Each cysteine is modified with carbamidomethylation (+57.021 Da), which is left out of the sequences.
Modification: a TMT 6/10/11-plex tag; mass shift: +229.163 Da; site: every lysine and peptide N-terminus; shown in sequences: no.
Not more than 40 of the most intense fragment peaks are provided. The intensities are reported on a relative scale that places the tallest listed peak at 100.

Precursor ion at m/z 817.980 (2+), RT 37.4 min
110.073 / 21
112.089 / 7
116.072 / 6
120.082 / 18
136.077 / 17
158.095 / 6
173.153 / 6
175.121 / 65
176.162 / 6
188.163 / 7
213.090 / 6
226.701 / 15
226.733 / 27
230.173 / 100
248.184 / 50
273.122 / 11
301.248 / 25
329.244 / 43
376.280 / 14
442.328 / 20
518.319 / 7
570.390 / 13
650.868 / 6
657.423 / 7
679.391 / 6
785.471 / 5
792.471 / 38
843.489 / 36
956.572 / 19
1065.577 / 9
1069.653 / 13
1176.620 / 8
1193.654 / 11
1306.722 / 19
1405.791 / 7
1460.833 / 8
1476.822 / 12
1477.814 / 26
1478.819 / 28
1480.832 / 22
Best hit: VIQSADLLLYDR, 0.99
Modifications: only the fixed ones
Formula: C71[13C]4H124N17[15N]O22
Theoretical neutral mass: 1633.9242 Da
Bond coverage: 8 of 11
Neutral mass: 1633.945 Da
Residues whose order the peaks leave open: A5-D6, L9-D11
Peak identities: 112.089 (Imm-R-NH3), 136.077 (Imm-Y), 158.095 (y1-NH3), 175.121 (y1), 230.173 (tag ion), 273.122 (y2-NH3), 301.248 (a1), 329.244 (b1), 442.328 (b2), 570.390 (b3), 657.423 (b4), 679.391 (y5), 792.471 (y6), 843.489 (b6), 956.572 (b7), 1065.577 (y9), 1069.653 (b8), 1176.620 (y10-NH3), 1306.722 (y11), 1460.833 (b11)

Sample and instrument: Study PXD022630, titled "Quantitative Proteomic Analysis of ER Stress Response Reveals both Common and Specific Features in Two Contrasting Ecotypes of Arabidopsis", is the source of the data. The sample analysed here came from Arabidopsis thaliana. Recorded for this sample: material: whole seedlings. The proteins had been digested by trypsin. Spectra from Q Exactive, fragmentation method HCD.